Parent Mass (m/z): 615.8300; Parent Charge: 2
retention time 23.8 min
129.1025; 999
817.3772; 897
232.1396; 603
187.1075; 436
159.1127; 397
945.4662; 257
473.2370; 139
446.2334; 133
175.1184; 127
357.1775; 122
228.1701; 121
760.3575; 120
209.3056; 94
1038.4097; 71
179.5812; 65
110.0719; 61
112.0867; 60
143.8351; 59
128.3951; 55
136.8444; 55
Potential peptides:
1. SVVKGGAADVDGR - 90%
Mods: none | Chemical formula: C50H87N17O19 | Calculated monoisotopic mass: 1229.6364 Da | Protein: Afadin (AFDN, P55196) | Species: Homo sapiens
Explained peaks:
- 112.0867: imm R-NH3
- 159.1127: a2
- 175.1184: y1
- 187.1075: b2
- 228.1701: internal VK
- 232.1396: y2
- 357.1775: internal AADV
- 446.2334: y4
- 473.2370: y10^2
- 760.3575: y8
- 817.3772: y9
- 945.4662: y10

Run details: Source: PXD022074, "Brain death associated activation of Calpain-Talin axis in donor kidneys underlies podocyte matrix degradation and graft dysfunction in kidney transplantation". Sample species: Homo sapiens. Proteolysis was carried out with trypsin. Instrument for these spectra: Q Exactive HF.